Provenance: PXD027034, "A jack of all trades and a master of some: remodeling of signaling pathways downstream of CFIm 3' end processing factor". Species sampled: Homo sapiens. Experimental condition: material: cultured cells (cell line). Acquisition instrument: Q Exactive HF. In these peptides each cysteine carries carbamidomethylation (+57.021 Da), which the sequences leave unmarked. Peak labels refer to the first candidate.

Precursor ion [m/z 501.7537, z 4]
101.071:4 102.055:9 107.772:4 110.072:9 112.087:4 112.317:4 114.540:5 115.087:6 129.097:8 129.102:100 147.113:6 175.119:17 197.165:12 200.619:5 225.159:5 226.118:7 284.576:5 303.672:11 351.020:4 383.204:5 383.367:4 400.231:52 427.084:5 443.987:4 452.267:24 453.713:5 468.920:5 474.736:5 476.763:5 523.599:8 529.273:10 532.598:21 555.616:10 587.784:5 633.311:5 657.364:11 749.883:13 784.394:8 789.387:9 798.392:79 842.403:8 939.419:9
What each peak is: -
Proposed sequence: unknown
Neutral mass: 2002.986 Da